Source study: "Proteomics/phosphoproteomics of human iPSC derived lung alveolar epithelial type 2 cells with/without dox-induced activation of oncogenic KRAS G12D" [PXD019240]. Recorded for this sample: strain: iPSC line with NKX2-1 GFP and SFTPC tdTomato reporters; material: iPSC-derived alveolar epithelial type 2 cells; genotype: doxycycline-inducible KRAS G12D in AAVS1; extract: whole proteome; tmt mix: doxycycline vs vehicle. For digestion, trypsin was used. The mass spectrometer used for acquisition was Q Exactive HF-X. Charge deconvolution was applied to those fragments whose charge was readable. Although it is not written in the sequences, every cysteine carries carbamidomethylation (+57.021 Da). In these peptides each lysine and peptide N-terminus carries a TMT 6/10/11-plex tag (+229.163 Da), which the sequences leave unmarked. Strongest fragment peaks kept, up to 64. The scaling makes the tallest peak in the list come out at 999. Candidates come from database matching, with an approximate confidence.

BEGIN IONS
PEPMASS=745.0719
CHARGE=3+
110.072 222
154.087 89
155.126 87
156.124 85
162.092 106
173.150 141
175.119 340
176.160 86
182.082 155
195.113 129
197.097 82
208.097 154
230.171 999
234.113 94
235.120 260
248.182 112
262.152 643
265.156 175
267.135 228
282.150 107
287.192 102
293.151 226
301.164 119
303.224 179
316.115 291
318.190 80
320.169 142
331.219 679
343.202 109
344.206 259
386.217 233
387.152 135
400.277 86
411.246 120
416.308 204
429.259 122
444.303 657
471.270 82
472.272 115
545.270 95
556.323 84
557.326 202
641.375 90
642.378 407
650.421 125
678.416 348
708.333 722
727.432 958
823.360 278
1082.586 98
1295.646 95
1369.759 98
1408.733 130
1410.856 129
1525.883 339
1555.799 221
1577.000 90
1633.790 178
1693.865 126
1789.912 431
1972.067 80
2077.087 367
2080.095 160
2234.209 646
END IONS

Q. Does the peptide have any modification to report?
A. No, there is none to report.

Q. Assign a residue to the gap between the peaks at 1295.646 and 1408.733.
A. Subtraction gives 113.087, which matches the residue mass of leucine or isoleucine (L/I) (113.084).

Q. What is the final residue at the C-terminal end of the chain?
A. Arginine, symbol R.

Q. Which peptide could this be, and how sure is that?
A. TLPHFIKDDYGPESR (prob. 99%)

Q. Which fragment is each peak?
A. cleaved tag at 230.171, y6 at 708.333, b1 at 331.219, b2 at 444.303, y2 at 262.152, y13 at 1789.912, b4 at 678.416, y1 at 175.119, b9 at 1525.883, y7 at 823.360, immonium H at 110.072, y11 at 1555.799, a2 at 416.308, a1 at 303.224, y10 at 1408.733, b8 at 1410.856, a4 at 650.421, y9 at 1295.646, y5 at 545.270, b13 at 1972.067